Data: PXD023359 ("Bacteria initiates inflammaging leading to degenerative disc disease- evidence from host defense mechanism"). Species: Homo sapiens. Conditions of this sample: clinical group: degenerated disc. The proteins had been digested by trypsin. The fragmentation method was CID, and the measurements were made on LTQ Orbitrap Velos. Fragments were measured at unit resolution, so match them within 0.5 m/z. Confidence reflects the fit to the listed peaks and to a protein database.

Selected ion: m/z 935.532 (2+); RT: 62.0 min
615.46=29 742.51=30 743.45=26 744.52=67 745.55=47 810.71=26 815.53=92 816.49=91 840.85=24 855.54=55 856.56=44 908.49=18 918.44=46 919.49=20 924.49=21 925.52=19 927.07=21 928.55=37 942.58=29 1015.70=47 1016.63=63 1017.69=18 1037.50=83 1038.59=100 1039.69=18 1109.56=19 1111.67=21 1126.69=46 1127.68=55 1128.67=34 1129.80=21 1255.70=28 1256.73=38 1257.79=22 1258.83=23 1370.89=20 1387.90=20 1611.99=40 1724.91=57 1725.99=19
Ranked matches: {"[Carbamidomethyl]-LSLLEELSLAENQLLK": "30%", "something else": "70%"}
Explained peaks: y5 = 615.46, b6 = 742.51, y6 = 744.52, y7 = 815.53, b7 = 855.54, b8-H2O = 924.49, y8 = 928.55, b8 = 942.58, y9 = 1015.70, y10-NH3 = 1111.67, b10 = 1126.69, b11 = 1255.70, y11 = 1257.79